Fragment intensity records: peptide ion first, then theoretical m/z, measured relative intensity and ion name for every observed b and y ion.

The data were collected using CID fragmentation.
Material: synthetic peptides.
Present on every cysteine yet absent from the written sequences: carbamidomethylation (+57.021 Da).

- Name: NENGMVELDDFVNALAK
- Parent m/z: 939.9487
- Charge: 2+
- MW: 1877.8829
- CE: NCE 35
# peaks
• 1732.785, 2.7 (b16)
• 1661.748, 4.9 (b15)
• 1635.805, 3.9 (y15)
• 1548.663, 3.4 (b14)
• 1521.762, 15.1 (y14)
• 1477.626, 1.9 (b13)
• 1464.740, 5.9 (y13)
• 1363.583, 6.5 (b12)
• 1333.700, 55.4 (y12)
• 1264.515, 2.5 (b11)
• 1234.631, 100.0 (y11)
• 1117.447, 5.7 (b10)
• 1105.589, 52.7 (y10)
• 1002.420, 6.1 (b9)
• 992.505, 54.6 (y9)
• 887.393, 9.7 (b8)
• 882.927, 3.7 (y16++)
• 877.478, 20.5 (y8)
• 774.309, 9.6 (b7)
• 762.451, 11.1 (y7)
• 732.874, 0.4 (y13++)
• 667.354, 0.6 (y12++)
• 645.266, 12.7 (b6)
• 615.382, 9.6 (y6)
• 553.298, 0.5 (y10++)
• 546.198, 8.4 (b5)
• 516.314, 16.4 (y5)
• 439.243, 0.1 (y8++)
• 415.157, 4.0 (b4)
• 402.271, 5.1 (y4)
• 358.136, 1.5 (b3)
• 331.234, 3.8 (y3)
$$$$

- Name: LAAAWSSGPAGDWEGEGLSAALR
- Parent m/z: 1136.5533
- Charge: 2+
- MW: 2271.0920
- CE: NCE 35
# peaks
• 1984.904, 6.7 (b21)
• 1945.904, 12.0 (y19)
• 1913.866, 10.2 (b20)
• 1842.829, 3.4 (b19)
• 1759.825, 78.3 (y18)
• 1755.797, 21.7 (b18)
• 1672.792, 67.9 (y17)
• 1642.713, 5.1 (b17)
• 1585.760, 100.0 (y16)
• 1585.692, 100.0 (b16)
• 1528.739, 91.7 (y15)
• 1456.649, 4.8 (b15)
• 1431.686, 9.6 (y14)
• 1399.628, 26.5 (b14)
• 1360.649, 79.6 (y13)
• 1303.628, 18.4 (y12)
• 1270.585, 14.3 (b13)
• 1188.601, 61.9 (y11)
• 1084.506, 34.8 (b12)
• 1080.011, 8.7 (y22++)
• 1044.493, 42.1 (y21++)
• 1008.974, 28.5 (y20++)
• 1002.521, 34.2 (y10)
• 973.456, 61.4 (y19++)
• 969.479, 10.4 (b11)
• 912.457, 20.6 (b10)
• 880.416, 18.8 (y18++)
• 873.479, 66.4 (y9)
• 841.420, 9.8 (b9)
• 836.900, 7.2 (y17++)
• 816.457, 9.9 (y8)
• 793.384, 7.1 (y16++)
• 764.873, 3.3 (y15++)
• 744.367, 12.2 (b8)
• 716.347, 5.1 (y14++)
• 687.415, 47.8 (y7)
• 687.346, 47.8 (b7)
• 680.828, 1.6 (y13++)
• 652.318, 3.8 (y12++)
• 630.393, 4.2 (y6)
• 600.314, 11.6 (b6)
• 517.309, 29.1 (y5)
• 513.282, 14.7 (b5)
• 430.277, 7.9 (y4)
• 359.240, 12.4 (y3)
• 327.203, 0.9 (b4)
$$$$

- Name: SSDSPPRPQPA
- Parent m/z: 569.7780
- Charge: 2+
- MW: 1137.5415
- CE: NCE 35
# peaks
• 964.485, 11.8 (y9)
• 952.448, 68.7 (b9)
• 849.458, 17.1 (y8)
• 762.426, 100.0 (y7)
• 727.337, 35.1 (b7)
• 665.373, 21.6 (y6)
• 526.262, 3.0 (y10++)
• 525.254, 32.9 (b10++)
• 482.746, 13.0 (y9++)
• 476.728, 2.8 (b9++)
• 474.183, 6.1 (b5)
• 425.233, 9.8 (y8++)
• 412.219, 24.6 (y4)
• 381.716, 37.9 (y7++)
• 377.130, 54.5 (b4)
• 290.098, 13.1 (b3)
• 187.108, 32.6 (y2)
• 175.071, 6.1 (b2)
$$$$

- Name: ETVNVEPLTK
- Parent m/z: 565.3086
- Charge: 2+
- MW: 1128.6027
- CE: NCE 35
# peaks
• 1000.567, 0.1 (y9)
• 983.504, 1.0 (b9)
• 899.520, 9.0 (y8)
• 882.457, 1.2 (b8)
• 800.451, 22.4 (y7)
• 769.373, 0.5 (b7)
• 686.408, 19.3 (y6)
• 672.320, 4.5 (b6)
• 587.340, 100.0 (y5)
• 543.277, 13.5 (b5)
• 500.787, 1.4 (y9++)
• 458.297, 45.5 (y4)
• 450.263, 10.0 (y8++)
• 444.209, 2.2 (b4)
• 400.729, 4.3 (y7++)
• 361.245, 0.5 (y3)
• 330.166, 1.6 (b3)
• 294.174, 3.2 (y5++)
• 248.160, 4.0 (y2)
• 231.098, 2.3 (b2)
$$$$

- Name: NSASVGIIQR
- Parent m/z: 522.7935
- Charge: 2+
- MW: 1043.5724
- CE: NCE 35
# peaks
• 930.537, 0.7 (y9)
• 870.468, 6.5 (b9)
• 843.505, 23.5 (y8)
• 772.468, 45.1 (y7)
• 742.409, 7.1 (b8)
• 685.436, 36.6 (y6)
• 629.325, 11.6 (b7)
• 586.367, 100.0 (y5)
• 529.346, 11.0 (y4)
• 516.241, 79.2 (b6)
• 459.220, 16.3 (b5)
• 422.256, 7.6 (y8++)
• 416.262, 31.5 (y3)
• 386.737, 2.2 (y7++)
• 360.151, 9.5 (b4)
• 343.221, 5.5 (y6++)
• 303.178, 13.1 (y2)
• 293.687, 0.7 (y5++)
• 273.119, 11.9 (b3)
• 202.082, 14.4 (b2)
• 175.119, 16.1 (y1)
$$$$

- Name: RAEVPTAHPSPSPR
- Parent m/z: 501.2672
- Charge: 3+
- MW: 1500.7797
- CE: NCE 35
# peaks
• 1145.606, 0.1 (y11)
• 1046.538, 0.5 (y10)
• 959.506, 0.1 (b9)
• 949.485, 0.3 (y9)
• 862.453, 12.8 (b8)
• 848.437, 0.3 (y8)
• 777.400, 2.4 (y7)
• 725.394, 54.1 (b7)
• 673.347, 2.6 (y13++)
• 664.341, 1.7 (b13++)
• 654.357, 3.8 (b6)
• 640.341, 100.0 (y6)
• 637.828, 4.3 (y12++)
• 615.815, 2.6 (b12++)
• 573.307, 4.5 (y11++)
• 572.299, 0.6 (b11++)
• 553.309, 1.9 (b5)
• 543.289, 7.6 (y5)
• 523.773, 6.8 (y10++)
• 480.257, 7.0 (b9++)
• 475.246, 2.4 (y9++)
• 456.257, 24.0 (y4)
• 431.730, 30.5 (b8++)
• 424.722, 1.4 (y8++)
• 389.204, 7.8 (y7++)
• 363.201, 0.7 (b7++)
• 359.204, 0.9 (y3)
• 357.188, 2.4 (b3)
• 327.682, 0.4 (b6++)
• 320.674, 13.6 (y6++)
• 277.158, 0.4 (b5++)
• 272.172, 0.8 (y2)
• 272.148, 0.8 (y5++)
• 228.632, 1.8 (y4++)
• 180.106, 0.1 (y3++)
• 179.098, 0.1 (b3++)
• 175.119, 0.8 (y1)
$$$$

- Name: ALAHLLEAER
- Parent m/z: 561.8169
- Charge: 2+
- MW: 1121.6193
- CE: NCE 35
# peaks
• 1051.589, 0.2 (y9)
• 948.515, 9.5 (b9)
• 938.505, 22.5 (y8)
• 867.468, 25.6 (y7)
• 819.472, 4.0 (b8)
• 748.435, 17.0 (b7)
• 730.409, 82.0 (y6)
• 619.393, 20.3 (b6)
• 617.325, 92.6 (y5)
• 526.298, 12.2 (y9++)
• 506.309, 49.1 (b5)
• 504.241, 32.4 (y4)
• 474.761, 0.8 (b9++)
• 469.756, 86.4 (y8++)
• 434.238, 100.0 (y7++)
• 410.240, 0.1 (b8++)
• 393.224, 26.8 (b4)
• 375.199, 25.5 (y3)
• 310.200, 0.1 (b6++)
• 309.166, 0.2 (y5++)
• 304.162, 4.4 (y2)
• 256.166, 2.3 (b3)
• 185.128, 5.0 (b2)
• 175.119, 5.6 (y1)
$$$$

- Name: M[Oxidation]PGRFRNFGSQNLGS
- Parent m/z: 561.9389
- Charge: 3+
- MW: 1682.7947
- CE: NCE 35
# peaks
• 1226.591, 0.1 (y11)
• 923.422, 0.1 (y9)
• 875.430, 0.1 (b7)
• 809.379, 0.1 (y8)
• 789.883, 36.8 (b14++)
• 768.887, 0.7 (y14++)
• 761.388, 100.0 (b6)
• 761.373, 100.0 (b13++)
• 720.361, 1.2 (y13++)
• 704.831, 33.9 (b12++)
• 662.310, 0.3 (y7)
• 647.809, 4.6 (b11++)
• 613.799, 0.1 (y11++)
• 605.289, 0.2 (y6)
• 605.286, 0.2 (b5)
• 583.780, 1.0 (b10++)
• 518.257, 0.9 (y5)
• 511.753, 1.9 (b8++)
• 458.218, 0.2 (b4)
• 438.219, 0.6 (b7++)
• 390.198, 0.6 (y4)
• 381.197, 0.3 (b6++)
• 303.147, 0.1 (b5++)
• 302.117, 0.1 (b3)
• 276.155, 0.7 (y3)
• 245.095, 0.2 (b2)
• 163.071, 0.7 (y2)
$$$$

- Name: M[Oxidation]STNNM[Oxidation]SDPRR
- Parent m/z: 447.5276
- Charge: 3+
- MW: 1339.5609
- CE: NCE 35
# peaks
• 913.303, 7.2 (b8)
• 798.276, 0.7 (b7)
• 711.244, 0.5 (b6)
• 630.332, 0.5 (y5)
• 597.270, 37.3 (y10++)
• 583.732, 2.1 (b10++)
• 564.208, 4.3 (b5)
• 553.754, 51.4 (y9++)
• 543.300, 10.7 (y4)
• 503.230, 20.4 (y8++)
• 428.273, 10.9 (y3)
• 389.187, 4.4 (y6++)
• 336.122, 0.4 (b3)
• 331.220, 2.2 (y2)
• 315.670, 5.4 (y5++)
• 272.154, 6.6 (y4++)
• 235.075, 10.7 (b2)
• 214.640, 100.0 (y3++)
• 175.119, 6.5 (y1)
• 166.114, 0.6 (y2++)
$$$$

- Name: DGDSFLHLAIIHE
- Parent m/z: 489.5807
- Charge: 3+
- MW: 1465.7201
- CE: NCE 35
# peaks
• 1182.615, 0.1 (b11)
• 1092.620, 0.1 (y9)
• 1069.531, 0.1 (b10)
• 956.447, 0.7 (b9)
• 945.552, 0.1 (y8)
• 885.410, 0.3 (b8)
• 832.468, 0.6 (y7)
• 772.326, 0.7 (b7)
• 695.409, 4.2 (y6)
• 676.354, 8.6 (y12++)
• 660.341, 3.0 (b12++)
• 647.843, 41.8 (y11++)
• 635.267, 1.2 (b6)
• 590.330, 100.0 (y10++)
• 582.325, 6.3 (y5)
• 546.814, 44.0 (y9++)
• 535.269, 1.5 (b10++)
• 522.183, 2.2 (b5)
• 511.287, 17.7 (y4)
• 473.279, 51.8 (y8++)
• 443.209, 2.0 (b8++)
• 416.737, 19.0 (y7++)
• 398.203, 7.4 (y3)
• 386.667, 0.7 (b7++)
• 375.115, 4.1 (b4)
• 348.208, 1.9 (y6++)
• 291.666, 0.4 (y5++)
• 288.083, 10.7 (b3)
• 285.119, 2.5 (y2)
• 256.147, 1.4 (y4++)
• 173.056, 5.7 (b2)
• 148.060, 0.3 (y1)
$$$$